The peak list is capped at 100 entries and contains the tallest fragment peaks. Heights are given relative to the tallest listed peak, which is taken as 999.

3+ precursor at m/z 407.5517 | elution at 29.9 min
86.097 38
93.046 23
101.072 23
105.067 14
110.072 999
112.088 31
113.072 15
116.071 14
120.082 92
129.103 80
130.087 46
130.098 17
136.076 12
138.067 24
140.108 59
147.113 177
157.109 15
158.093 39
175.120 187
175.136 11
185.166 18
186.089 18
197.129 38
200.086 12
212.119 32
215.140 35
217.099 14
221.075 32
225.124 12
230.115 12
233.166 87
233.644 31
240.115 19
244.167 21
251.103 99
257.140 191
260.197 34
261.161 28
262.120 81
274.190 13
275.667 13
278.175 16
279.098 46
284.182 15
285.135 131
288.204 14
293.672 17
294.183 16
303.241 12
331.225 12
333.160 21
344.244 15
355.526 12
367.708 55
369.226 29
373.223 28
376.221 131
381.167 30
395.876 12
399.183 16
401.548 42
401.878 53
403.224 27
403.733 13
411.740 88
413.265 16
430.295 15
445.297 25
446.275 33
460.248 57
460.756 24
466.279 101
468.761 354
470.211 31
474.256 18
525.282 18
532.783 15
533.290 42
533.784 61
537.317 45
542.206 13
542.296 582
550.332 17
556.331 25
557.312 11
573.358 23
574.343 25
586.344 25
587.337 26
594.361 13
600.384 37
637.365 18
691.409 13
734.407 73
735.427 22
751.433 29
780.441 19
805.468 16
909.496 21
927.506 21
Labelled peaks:
175.120: y1
331.225: y2
430.295: y3
284.182: y4²⁺
751.433: y6
376.221: y6²⁺
411.740: y7²⁺
468.761: y8²⁺
542.296: y9²⁺
285.135: b2
399.183: b3
470.211: b4
157.109: y1-H2O
158.093: y1-NH3
413.265: y3-NH3
275.667: y4-NH3²⁺
734.407: y6-NH3
367.708: y6-NH3²⁺
403.224: y7-NH3²⁺
460.248: y8-NH3²⁺
533.290: y9-H2O²⁺
533.784: y9-NH3²⁺
381.167: b3-H2O
257.140: a2
401.548: precursor-H2O³⁺
401.878: precursor-NH3³⁺
186.089: int NA
262.120: int FN
333.160: int FNA
110.072: imm(H)
112.088: imm(R-NH3)
120.082: imm(F)
Top hit: HFNAPSHVRR (confidence 99%)
PTMs: none
Elemental formula: C53H81N21O13
Calculated mass: 1219.6323 Da
Mass error: +0.8 ppm
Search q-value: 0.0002
Protein: Ribosomal protein uL24-like (RPL26L1, Q9UNX3)
Residues: 18-27
Organism: Homo sapiens
Observed mass: 1219.633 Da
Stretches of unproven order: P5-S6

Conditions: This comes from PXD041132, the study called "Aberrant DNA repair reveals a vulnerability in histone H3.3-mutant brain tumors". The specimen is from Homo sapiens. The sample: strain: U2OS; material: cells (histone gel bands from total extract). Proteolysis: trypsin. The peptide ions were fragmented by HCD; the mass spectrometer was Q Exactive HF.